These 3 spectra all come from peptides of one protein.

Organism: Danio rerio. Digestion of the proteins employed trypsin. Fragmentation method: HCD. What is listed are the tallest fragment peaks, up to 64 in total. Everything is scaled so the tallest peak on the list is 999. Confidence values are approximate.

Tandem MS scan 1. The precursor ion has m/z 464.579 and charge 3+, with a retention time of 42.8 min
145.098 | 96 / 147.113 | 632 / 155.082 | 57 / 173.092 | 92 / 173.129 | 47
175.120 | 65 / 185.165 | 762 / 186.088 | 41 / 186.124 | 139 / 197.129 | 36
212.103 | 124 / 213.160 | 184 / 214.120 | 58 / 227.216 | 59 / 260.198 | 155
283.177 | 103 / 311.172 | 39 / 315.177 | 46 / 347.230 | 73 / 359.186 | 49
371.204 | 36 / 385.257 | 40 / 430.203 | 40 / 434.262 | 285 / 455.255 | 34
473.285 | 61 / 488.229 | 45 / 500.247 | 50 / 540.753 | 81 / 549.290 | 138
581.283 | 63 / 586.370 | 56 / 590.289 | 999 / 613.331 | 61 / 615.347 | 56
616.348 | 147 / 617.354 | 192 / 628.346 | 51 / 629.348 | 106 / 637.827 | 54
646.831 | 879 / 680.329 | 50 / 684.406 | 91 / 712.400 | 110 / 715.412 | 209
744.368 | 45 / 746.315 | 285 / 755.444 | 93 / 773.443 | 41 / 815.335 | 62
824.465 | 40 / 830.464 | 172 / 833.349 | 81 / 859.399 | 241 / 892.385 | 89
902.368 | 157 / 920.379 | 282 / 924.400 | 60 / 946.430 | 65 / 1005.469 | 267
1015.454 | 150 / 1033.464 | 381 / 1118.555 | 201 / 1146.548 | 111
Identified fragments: 147.113: y1 +K, 260.198: y2 +I, 347.230: y3 +S, 434.262: y4 +S, 549.290: y5 +D, 680.329: y6 +M, 924.400: y8 +DE, 540.753: y9++ +R, 590.289: y10++ +V, 646.831: y11++ +L, 213.160: b2 +VL, 712.400: b6, 581.283: y10-H2O++, 637.827: y11-H2O++, 283.177: b5-H2O++, 185.165: a2, 684.406: a6, 371.204: internal-VRD, 500.247: internal-VRDE
Peptide: VLVRDEMDSSIK
ID confidence: very high
Other possibilities: none close

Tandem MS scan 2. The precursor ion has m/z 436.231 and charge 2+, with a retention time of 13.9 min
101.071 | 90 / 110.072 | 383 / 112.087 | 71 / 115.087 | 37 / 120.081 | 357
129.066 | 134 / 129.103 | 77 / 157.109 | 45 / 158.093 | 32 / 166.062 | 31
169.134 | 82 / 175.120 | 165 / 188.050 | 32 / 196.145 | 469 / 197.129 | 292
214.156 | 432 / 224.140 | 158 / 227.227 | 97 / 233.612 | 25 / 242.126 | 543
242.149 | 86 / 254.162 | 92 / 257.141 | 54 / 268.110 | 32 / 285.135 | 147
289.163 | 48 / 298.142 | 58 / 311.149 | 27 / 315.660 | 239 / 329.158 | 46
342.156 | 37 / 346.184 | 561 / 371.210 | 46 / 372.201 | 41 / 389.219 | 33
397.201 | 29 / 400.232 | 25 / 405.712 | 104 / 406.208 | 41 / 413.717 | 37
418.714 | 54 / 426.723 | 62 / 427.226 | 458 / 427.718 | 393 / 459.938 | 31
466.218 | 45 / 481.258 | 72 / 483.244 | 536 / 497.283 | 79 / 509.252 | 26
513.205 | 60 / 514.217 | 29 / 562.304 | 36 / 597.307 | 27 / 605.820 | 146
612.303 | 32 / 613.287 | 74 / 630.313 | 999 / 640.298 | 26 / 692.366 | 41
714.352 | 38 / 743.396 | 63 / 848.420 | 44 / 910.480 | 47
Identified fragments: 175.120: y1 +R, 289.163: y2 +N, 346.184: y3 +G, 483.244: y4 +H, 242.126: y4++, 630.313: y5 +F, 315.660: y5++, 743.396: y6 +I, 372.201: y6++, 242.149: b2 +QI, 389.219: b3 +F, 157.109: y1-H2O, 158.093: y1-NH3, 329.158: y3-NH3, 466.218: y4-NH3, 233.612: y4-NH3++, 613.287: y5-NH3, 224.140: b2-H2O, 371.210: b3-H2O, 509.252: b4-NH3, 101.071: a1, 214.156: a2, 427.226: prec-H2O++, 427.718: prec-NH3++, 257.141: internal-FH-CO, 285.135: internal-FH, 342.156: internal-FHG, 110.072: imm(H), 112.087: imm(R-NH3), 120.081: imm(F)
Peptide: QIFHGNR
ID confidence: very high
Other possibilities: none close

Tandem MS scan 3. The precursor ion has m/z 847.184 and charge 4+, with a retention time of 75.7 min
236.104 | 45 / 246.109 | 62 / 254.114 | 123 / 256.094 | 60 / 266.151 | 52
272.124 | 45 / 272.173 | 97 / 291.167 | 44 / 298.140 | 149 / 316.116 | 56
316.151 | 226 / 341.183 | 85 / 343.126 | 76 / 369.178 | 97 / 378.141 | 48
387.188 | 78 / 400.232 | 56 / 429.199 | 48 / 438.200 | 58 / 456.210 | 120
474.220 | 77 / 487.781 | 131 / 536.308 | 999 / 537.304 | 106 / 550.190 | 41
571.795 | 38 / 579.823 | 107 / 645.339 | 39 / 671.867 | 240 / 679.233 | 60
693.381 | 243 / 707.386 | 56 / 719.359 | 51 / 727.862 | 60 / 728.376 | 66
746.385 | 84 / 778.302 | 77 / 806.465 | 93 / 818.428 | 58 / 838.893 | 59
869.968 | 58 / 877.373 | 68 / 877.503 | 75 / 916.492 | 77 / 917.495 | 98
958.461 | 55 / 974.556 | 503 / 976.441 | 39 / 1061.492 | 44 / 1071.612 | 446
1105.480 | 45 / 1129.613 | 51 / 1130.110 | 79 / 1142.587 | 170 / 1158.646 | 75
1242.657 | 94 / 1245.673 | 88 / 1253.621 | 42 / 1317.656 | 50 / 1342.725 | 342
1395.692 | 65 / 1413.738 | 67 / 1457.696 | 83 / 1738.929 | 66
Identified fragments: 272.173: y2 +PR, 400.232: y3 +Q, 693.381: y6 +GVH, 806.465: y7 +L, 877.503: y8 +A, 974.556: y9 +P, 487.781: y9++, 1071.612: y10 +P, 536.308: y10++, 1158.646: y11 +S, 579.823: y11++, 1245.673: y12 +S, 1342.725: y13 +P, 671.867: y13++, 707.386: y14++ +A, 1738.929: y17 +PDI, 869.968: y17++, 1129.613: y22++, 1242.657: y24++ +PE, 316.151: b3 +LDS, 387.188: b4 +A, 474.220: b5 +S, 298.140: b3-H2O, 369.178: b4-H2O, 456.210: b5-H2O, 246.109: internal-SAS, 254.114: internal-PSS-H2O, 266.151: internal-PPA, 272.124: internal-PSS, 316.116: internal-DAE, 429.199: internal-LDAE, 645.339: internal-PEPIAH, 1130.110: y22++ isotope
Peptide: LDSASLDAEPEPIAHTPDIAPSSPPALGVHQPR
ID confidence: very high
Other possibilities: none close

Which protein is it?
Spermatogenesis-associated serine-rich protein 2 (spats2, A2VD26).

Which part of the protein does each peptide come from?
LDSASLDAEPEPIAHTPDIAPSSPPALGVHQPR (144-176), VLVRDEMDSSIK (222-233), QIFHGNR (380-386).

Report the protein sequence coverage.
52 of 460 amino acid residues (11%).